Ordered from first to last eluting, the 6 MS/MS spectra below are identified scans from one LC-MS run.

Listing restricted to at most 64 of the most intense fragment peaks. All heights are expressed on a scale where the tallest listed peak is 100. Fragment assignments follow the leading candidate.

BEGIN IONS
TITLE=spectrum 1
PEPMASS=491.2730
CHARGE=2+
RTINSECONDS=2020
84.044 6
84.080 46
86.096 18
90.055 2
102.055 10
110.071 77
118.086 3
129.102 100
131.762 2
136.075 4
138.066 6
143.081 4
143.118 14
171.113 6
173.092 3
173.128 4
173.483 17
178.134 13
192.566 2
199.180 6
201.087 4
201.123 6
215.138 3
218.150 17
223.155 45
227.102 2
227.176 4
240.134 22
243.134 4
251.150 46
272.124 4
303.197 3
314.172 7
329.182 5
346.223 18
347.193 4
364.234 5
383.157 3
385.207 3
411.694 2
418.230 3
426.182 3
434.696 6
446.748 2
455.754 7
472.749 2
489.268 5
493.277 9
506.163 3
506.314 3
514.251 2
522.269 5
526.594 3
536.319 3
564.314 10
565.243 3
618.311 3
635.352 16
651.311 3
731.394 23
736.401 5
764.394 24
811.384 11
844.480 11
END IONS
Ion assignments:
m/z 84.044: imm(E-H2O)
m/z 84.080: imm(K-NH3)
m/z 86.096: imm(L/I)
m/z 90.055: y1
m/z 102.055: imm(E)
m/z 110.071: imm(H)
m/z 143.081: internal AA
m/z 173.092: internal EA-CO
m/z 199.180: internal LL-CO
m/z 201.087: internal EA
m/z 201.123: y2-NH3
m/z 215.138: internal LE-CO
m/z 218.150: y2
m/z 223.155: a2
m/z 227.176: internal LL
m/z 243.134: internal LE
m/z 251.150: b2
m/z 272.124: internal EAA
m/z 314.172: internal LEA
m/z 329.182: y3-H2O
m/z 346.223: b3-H2O
m/z 347.193: y3
m/z 364.234: b3
m/z 385.207: internal LEAA
m/z 418.230: y4
m/z 446.748: b8^2
m/z 489.268: y5
m/z 493.277: b4
m/z 536.319: a5
m/z 564.314: b5
m/z 618.311: y6
m/z 635.352: b6
m/z 731.394: y7
m/z 736.401: a7
m/z 764.394: b7
m/z 844.480: y8
First choice: HLLEAAEKA
ID confidence: secure, 99%
PTMs: none | Backbone bonds with an ion: 8 of 8 | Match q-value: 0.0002 | Precursor neutral mass: 980.531 Da

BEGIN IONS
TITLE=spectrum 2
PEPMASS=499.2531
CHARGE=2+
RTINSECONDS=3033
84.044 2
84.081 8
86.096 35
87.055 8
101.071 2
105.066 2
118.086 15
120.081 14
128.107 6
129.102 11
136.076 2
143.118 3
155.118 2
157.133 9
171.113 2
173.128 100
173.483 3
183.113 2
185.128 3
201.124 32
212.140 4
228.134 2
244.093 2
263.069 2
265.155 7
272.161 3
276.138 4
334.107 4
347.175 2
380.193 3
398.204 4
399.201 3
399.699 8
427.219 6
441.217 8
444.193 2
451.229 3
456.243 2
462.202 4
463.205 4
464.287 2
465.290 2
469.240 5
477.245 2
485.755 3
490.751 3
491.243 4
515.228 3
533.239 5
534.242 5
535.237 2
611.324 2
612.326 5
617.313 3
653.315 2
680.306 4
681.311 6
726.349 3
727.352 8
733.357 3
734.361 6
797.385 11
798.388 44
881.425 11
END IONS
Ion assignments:
m/z 84.081: imm(K-NH3)
m/z 86.096: imm(L/I)
m/z 118.086: y1
m/z 120.081: imm(F)
m/z 157.133: internal IA-CO
m/z 173.128: a2
m/z 183.113: b2-H2O
m/z 185.128: internal IA
m/z 201.124: b2
m/z 263.069: internal DM[Oxidation]
m/z 265.155: y2
m/z 272.161: b3
m/z 276.138: internal M[Oxidation]K
m/z 334.107: internal ADM[Oxidation]
m/z 347.175: internal M[Oxidation]KA
m/z 399.201: y7^2
m/z 462.202: internal ADM[Oxidation]K
m/z 464.287: y4
m/z 611.324: y5
m/z 726.349: y6
m/z 733.357: b7
m/z 797.385: y7
First choice: SIADM[Oxidation]KAFV
ID confidence: probable, 90%
PTMs: oxidation on M5 | Backbone bonds with an ion: 6 of 8 | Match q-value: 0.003 | Precursor neutral mass: 996.492 Da

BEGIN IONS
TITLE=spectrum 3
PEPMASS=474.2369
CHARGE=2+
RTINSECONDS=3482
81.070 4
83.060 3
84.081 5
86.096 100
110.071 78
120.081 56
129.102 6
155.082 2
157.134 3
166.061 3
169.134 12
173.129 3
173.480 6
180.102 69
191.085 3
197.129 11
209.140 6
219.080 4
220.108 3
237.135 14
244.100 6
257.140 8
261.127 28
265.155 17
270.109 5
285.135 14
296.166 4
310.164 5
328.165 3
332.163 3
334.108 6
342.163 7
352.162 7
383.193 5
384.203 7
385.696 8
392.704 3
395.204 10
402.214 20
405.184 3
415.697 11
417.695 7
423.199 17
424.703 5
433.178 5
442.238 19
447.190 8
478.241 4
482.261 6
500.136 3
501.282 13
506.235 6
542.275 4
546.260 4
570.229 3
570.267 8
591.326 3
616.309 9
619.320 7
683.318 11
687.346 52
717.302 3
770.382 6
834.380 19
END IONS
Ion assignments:
m/z 86.096: imm(L/I)
m/z 110.071: imm(H)
m/z 120.081: imm(F)
m/z 191.085: internal M[Oxidation]A-CO
m/z 197.129: b2-CH4SO
m/z 209.140: internal VH-CO
m/z 219.080: internal M[Oxidation]A
m/z 237.135: internal VH
m/z 257.140: internal HF-CO
m/z 261.127: b2
m/z 265.155: y2
m/z 285.135: internal HF
m/z 332.163: b3
m/z 334.108: internal M[Oxidation]AD
m/z 342.163: b6^2
m/z 352.162: internal DVH
m/z 383.193: b4-CH4SO
m/z 384.203: y3-H2O
m/z 385.696: y7-CH4SO^2
m/z 402.214: y3
m/z 415.697: b7^2
m/z 417.695: y7^2
m/z 423.199: internal ADVH
m/z 433.178: internal M[Oxidation]ADV
m/z 442.238: prec-CH4SO^2
m/z 447.190: b4
m/z 482.261: b5-CH4SO
m/z 501.282: y4
m/z 546.260: b5
m/z 616.309: y5
m/z 619.320: b6-CH4SO
m/z 683.318: b6
m/z 687.346: y6
m/z 770.382: y7-CH4SO
m/z 834.380: y7
First choice: LM[Oxidation]ADVHFV
ID confidence: secure, 99%
PTMs: oxidation on M2 | Backbone bonds with an ion: 7 of 7 | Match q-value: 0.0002 | Precursor neutral mass: 946.459 Da

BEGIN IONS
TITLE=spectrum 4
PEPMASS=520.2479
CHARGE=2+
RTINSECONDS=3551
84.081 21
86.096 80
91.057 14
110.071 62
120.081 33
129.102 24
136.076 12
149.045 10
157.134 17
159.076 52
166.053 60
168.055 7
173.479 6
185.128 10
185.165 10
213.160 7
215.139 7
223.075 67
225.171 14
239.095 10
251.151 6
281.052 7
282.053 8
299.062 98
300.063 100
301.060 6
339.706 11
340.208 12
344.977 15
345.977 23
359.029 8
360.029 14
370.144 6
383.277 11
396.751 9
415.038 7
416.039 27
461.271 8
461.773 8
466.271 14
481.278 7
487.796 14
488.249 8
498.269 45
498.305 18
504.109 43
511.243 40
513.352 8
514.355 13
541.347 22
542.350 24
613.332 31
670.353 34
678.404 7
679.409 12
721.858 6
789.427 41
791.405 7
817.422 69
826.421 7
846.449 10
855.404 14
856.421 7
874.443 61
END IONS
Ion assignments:
m/z 86.096: imm(L/I)
m/z 120.081: imm(F)
m/z 159.076: y2-CH4SO
m/z 166.053: y1
m/z 223.075: y2
m/z 370.144: y3
m/z 383.277: b3
m/z 481.278: b4-NH3
m/z 488.249: prec-CH4SO^2
m/z 498.305: b4
m/z 511.243: prec-H2O^2
m/z 613.332: b5
m/z 670.353: b6
m/z 789.427: a7
m/z 817.422: b7
m/z 846.449: a8
m/z 874.443: b8
First choice: RLLDDGFGM[Oxidation]
ID confidence: secure, 99%
PTMs: oxidation on M9 | Backbone bonds with an ion: 6 of 8 | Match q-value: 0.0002 | Precursor neutral mass: 1038.481 Da

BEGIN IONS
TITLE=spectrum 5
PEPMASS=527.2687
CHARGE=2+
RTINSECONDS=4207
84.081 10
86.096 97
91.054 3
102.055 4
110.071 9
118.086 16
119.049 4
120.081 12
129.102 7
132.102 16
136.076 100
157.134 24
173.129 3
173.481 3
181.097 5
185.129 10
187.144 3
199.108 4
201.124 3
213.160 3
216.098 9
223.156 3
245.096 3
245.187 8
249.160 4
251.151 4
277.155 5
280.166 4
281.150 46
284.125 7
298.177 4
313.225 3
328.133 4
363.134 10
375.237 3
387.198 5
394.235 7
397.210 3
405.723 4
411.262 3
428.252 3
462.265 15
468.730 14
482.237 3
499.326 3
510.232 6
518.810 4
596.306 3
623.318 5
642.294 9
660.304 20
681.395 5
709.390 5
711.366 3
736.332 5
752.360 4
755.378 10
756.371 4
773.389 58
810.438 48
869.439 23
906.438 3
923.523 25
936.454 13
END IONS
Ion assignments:
m/z 86.096: imm(L/I)
m/z 118.086: y1
m/z 136.076: imm(Y)
m/z 173.129: internal TV-CO
m/z 181.097: internal PT-H2O
m/z 199.108: internal PT
m/z 201.124: internal TV
m/z 213.160: internal VI
m/z 216.098: b2
m/z 245.096: internal M[Oxidation]P
m/z 249.160: internal IY-CO
m/z 277.155: internal IY
m/z 280.166: internal PTV-H2O
m/z 281.150: y2
m/z 298.177: internal PTV
m/z 363.134: b3
m/z 394.235: y3
m/z 411.262: internal PTVI
m/z 596.306: b6-CH4SO
m/z 642.294: b6-H2O
m/z 660.304: b6
m/z 709.390: b7-CH4SO
m/z 755.378: b7-H2O
m/z 773.389: b7
m/z 936.454: b8
First choice: SQM[Oxidation]PTVIYV
ID confidence: secure, 99%
PTMs: oxidation on M3 | Backbone bonds with an ion: 5 of 8 | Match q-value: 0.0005 | Precursor neutral mass: 1052.523 Da

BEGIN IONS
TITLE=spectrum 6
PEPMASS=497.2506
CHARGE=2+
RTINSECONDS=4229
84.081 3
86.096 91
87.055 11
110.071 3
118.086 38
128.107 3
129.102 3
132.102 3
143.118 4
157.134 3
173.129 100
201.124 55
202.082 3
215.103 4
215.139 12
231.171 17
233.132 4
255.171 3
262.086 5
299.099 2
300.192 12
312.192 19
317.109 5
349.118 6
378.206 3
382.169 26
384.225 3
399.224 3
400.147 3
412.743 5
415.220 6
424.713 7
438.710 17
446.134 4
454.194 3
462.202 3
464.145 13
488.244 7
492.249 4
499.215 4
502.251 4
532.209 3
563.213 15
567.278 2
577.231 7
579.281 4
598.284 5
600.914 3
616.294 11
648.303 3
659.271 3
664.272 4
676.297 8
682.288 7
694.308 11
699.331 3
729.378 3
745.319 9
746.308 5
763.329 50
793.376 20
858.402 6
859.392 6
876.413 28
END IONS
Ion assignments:
m/z 86.096: imm(L/I)
m/z 87.055: imm(N)
m/z 118.086: y1
m/z 173.129: a2
m/z 201.124: b2
m/z 202.082: internal SN
m/z 215.103: internal VD
m/z 231.171: y2
m/z 262.086: internal NM[Oxidation]
m/z 299.099: internal DSN-H2O
m/z 300.192: b3
m/z 317.109: internal DSN
m/z 349.118: internal SNM[Oxidation]
m/z 378.206: y3
m/z 415.220: b4
m/z 462.202: internal SNM[Oxidation]L
m/z 464.145: internal DSNM[Oxidation]
m/z 488.244: prec-H2O^2
m/z 492.249: y4
m/z 502.251: b5
m/z 579.281: y5
m/z 598.284: b6-H2O
m/z 616.294: b6
m/z 676.297: y6-H2O
m/z 694.308: y6
m/z 699.331: b7-CH4SO
m/z 729.378: y7-CH4SO
m/z 745.319: b7-H2O
m/z 746.308: b7-NH3
m/z 763.329: b7
m/z 793.376: y7
m/z 858.402: b8-H2O
m/z 859.392: b8-NH3
m/z 876.413: b8
First choice: SLVDSNM[Oxidation]LV
ID confidence: secure, 99%
PTMs: oxidation on M7 | Backbone bonds with an ion: 7 of 8 | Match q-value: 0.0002 | Precursor neutral mass: 992.487 Da

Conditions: Sample species: Homo sapiens. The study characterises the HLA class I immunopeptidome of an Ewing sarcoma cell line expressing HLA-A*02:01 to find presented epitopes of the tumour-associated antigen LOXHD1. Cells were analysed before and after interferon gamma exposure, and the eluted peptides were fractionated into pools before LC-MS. The sample: run type: fraction series; strain: SK-N-MC expressing HLA-A*02:01; material: cells; health: Ewing sarcoma; treatment: interferon gamma; dose: 100 IU/mL; time: 24 h; extract: HLA class I peptides (bb7.2 immunoprecipitation); fraction: 3. The spectra come from peptides that were not subjected to protease digestion. MS/MS on Orbitrap Fusion, fragmentation by HCD.